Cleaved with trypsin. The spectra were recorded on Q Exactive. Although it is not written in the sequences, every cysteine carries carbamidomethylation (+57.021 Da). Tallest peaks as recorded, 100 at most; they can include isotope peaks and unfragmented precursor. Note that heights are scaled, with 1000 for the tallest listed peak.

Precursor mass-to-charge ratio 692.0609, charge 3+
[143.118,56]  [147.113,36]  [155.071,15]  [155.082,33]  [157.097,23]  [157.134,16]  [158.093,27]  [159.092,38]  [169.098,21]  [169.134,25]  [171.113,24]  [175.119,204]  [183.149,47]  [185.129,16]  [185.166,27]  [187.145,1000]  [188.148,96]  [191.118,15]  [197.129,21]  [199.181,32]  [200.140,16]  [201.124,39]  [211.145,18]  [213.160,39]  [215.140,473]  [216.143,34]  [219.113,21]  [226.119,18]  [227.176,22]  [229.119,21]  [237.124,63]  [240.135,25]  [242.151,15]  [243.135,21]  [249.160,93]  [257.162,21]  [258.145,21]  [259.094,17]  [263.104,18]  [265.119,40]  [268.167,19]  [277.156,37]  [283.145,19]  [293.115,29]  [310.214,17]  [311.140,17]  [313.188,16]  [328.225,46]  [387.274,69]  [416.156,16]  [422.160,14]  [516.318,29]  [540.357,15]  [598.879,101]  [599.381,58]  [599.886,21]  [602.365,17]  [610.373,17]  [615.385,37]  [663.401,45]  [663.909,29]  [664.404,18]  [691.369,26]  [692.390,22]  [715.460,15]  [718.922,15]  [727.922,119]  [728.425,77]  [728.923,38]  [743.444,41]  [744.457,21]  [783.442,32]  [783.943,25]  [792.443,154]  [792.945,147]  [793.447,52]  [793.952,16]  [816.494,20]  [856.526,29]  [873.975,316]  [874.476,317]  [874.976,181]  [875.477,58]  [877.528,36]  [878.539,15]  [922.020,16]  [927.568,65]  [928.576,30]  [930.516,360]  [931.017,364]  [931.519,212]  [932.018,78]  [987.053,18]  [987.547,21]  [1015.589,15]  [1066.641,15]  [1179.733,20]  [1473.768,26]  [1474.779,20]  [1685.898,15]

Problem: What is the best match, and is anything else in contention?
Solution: TLLYEEELRALQVELVR
Posterior probability: 0.99

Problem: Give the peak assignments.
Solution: [(157.134, "int AL-CO"), (158.093, "y1-NH3"), (175.119, "y1"), (185.129, "int AL"), (185.166, "int LV-CO"), (187.145, "a2"), (188.148, "a2 iso1"), (197.129, "b2-H2O"), (199.181, "int LL-CO"), (201.124, "int VE-CO"), (213.160, "int LV"), (215.140, "b2"), (216.143, "b2 iso1"), (227.176, "int LL"), (229.119, "int VE"), (242.151, "int LQ"), (243.135, "int EL"), (249.160, "int LY-CO"), (257.162, "y2-NH3"), (259.094, "int EE"), (265.119, "int YE-CO"), (277.156, "int LY"), (293.115, "int YE"), (310.214, "b3-H2O"), (313.188, "int ALQ"), (328.225, "b3"), (387.274, "y3"), (422.160, "int YEE"), (516.318, "y4"), (598.879, "y10^2"), (599.381, "y10^2 iso1"), (599.886, "y10^2 iso2"), (615.385, "y5"), (663.401, "y11^2"), (663.909, "y11^2 iso1"), (664.404, "y11^2 iso2"), (718.922, "y12-H2O^2"), (727.922, "y12^2"), (728.425, "y12^2 iso1"), (728.923, "y12^2 iso2"), (743.444, "y6"), (783.442, "y13-H2O^2"), (783.943, "y13-H2O^2 iso1"), (792.443, "y13^2"), (792.945, "y13^2 iso1"), (793.447, "y13^2 iso2"), (793.952, "y13^2 iso3"), (856.526, "y7"), (873.975, "y14^2"), (874.476, "y14^2 iso1"), (874.976, "y14^2 iso2"), (875.477, "y14^2 iso3"), (927.568, "y8"), (928.576, "y8 iso1"), (930.516, "y15^2"), (931.017, "y15^2 iso1"), (931.519, "y15^2 iso2"), (932.018, "y15^2 iso3"), (987.053, "y16^2"), (987.547, "y16^2 iso1"), (1066.641, "y9-NH3"), (1179.733, "y10-NH3")]

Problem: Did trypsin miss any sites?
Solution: 1 found, after R9.

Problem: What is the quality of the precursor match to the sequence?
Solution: The calculated value is m/z 692.0563, and the resulting error is +6.7 ppm.

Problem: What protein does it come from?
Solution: ADP/GDP-polyphosphate phosphotransferase (NITMOv2_3951, A0A0K2GHC4), residues 89 to 105.